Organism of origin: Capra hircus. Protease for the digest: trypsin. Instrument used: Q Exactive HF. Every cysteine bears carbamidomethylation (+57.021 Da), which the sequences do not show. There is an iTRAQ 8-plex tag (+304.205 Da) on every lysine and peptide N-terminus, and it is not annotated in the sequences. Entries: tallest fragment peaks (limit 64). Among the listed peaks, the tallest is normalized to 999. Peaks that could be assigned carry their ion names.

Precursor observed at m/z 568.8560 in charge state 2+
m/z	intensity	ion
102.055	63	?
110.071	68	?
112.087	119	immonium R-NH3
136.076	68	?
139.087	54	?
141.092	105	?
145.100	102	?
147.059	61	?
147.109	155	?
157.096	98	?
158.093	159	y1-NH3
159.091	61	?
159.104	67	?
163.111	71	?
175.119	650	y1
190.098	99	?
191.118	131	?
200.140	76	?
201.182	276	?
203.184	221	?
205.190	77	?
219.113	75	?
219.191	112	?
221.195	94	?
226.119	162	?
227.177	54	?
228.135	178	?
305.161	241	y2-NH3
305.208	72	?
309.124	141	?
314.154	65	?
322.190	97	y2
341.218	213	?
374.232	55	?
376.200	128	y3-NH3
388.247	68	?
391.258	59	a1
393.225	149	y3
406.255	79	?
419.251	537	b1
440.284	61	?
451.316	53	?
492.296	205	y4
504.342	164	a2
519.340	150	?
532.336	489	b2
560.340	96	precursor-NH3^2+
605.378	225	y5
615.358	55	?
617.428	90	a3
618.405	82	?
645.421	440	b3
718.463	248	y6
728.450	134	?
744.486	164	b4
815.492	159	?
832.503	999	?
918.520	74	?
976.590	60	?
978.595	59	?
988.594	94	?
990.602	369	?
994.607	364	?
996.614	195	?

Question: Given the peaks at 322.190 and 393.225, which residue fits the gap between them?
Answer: Spacing 71.035 -> alanine (A), residue mass 71.037.

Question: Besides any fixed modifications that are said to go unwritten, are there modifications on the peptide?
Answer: No, nothing to report.

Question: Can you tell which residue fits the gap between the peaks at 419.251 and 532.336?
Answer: A gap of 113.085 fits leucine or isoleucine (L/I), residue mass 113.084.

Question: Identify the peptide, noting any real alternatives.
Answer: NLLVAFR
Match confidence: 99%